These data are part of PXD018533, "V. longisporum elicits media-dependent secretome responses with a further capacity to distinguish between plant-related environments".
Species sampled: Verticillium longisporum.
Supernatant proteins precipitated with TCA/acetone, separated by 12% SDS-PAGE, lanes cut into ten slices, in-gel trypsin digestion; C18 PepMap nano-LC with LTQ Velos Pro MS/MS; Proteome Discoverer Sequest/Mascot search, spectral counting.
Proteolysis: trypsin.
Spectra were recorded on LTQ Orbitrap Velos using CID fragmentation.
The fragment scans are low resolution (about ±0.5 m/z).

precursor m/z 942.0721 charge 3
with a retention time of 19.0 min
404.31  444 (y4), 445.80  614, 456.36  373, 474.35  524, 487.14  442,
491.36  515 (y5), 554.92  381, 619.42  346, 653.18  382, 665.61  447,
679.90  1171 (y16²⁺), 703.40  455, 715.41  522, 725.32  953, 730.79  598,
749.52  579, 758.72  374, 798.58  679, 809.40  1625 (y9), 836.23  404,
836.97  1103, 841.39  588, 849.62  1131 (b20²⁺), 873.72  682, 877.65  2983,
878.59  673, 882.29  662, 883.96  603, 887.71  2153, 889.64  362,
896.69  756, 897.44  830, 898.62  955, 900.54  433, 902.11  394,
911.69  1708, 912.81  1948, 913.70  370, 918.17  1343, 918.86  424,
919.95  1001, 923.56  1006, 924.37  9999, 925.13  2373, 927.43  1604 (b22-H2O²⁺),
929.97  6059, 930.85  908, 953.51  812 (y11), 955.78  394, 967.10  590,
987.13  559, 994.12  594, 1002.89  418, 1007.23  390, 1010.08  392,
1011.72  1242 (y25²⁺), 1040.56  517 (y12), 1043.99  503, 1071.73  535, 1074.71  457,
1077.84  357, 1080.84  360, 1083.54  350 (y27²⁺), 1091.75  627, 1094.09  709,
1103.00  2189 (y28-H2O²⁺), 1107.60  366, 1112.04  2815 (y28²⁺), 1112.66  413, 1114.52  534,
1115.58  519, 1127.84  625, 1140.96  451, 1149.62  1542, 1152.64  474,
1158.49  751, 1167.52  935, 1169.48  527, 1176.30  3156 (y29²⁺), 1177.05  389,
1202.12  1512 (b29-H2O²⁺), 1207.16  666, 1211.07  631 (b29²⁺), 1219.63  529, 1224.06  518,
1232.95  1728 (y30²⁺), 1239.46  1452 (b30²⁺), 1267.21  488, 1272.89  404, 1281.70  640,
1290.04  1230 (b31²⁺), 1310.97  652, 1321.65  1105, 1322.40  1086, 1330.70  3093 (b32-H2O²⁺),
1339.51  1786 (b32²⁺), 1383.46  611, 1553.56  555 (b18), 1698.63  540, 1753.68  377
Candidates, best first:
* TC[Carbamidomethyl]VLQGGSGSGSGSGSSSGSSSGSGSSSSGTVK 99%
Modifications: carbamidomethylation on C2
Chemical formula: C105H178N36O53S
Calculated monoisotopic mass: 2823.2061 Da
Bonds covered: 16 of 32
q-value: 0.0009
Precursor neutral mass: 2823.194 Da